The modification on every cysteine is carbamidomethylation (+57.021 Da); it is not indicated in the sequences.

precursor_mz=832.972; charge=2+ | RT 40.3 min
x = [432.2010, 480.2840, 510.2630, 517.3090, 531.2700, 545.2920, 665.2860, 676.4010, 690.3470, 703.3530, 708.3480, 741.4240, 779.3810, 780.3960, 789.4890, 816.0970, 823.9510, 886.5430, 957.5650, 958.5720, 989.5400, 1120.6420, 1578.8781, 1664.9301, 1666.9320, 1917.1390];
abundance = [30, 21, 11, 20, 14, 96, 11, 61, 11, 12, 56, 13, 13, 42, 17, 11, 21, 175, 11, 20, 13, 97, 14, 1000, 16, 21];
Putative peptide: SKTDIYAPIPVYGLK [99%]
Formula: C79H125N17O22; Calculated monoisotopic mass: 1663.9185 Da; Share of listed intensity explained: 89%; Bonds covered: 7 of 14; Neutral mass: 1663.929 Da
Assigned peaks: y4+ 480.2840 | y6+ 676.4010 | y7+ 789.4890 | y8+ 886.5430 | y9+ 957.5650 | y10+ 1120.6420 | b4+ 432.2010 | b5+ 545.2920 | b6+ 708.3480 | b7+ 779.3810 | b9+ 989.5400 | b6-H2O+ 690.3470 | parent-H2O++ 823.9510 | parent+ 1664.9301

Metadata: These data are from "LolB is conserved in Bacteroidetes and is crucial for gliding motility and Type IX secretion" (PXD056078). The sample is from Flavobacterium johnsoniae. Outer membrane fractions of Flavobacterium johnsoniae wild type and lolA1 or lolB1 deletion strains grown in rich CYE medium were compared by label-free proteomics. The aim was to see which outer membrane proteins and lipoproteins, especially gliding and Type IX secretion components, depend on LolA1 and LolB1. Proteolytic enzyme: trypsin. Instrument used: timsTOF Pro.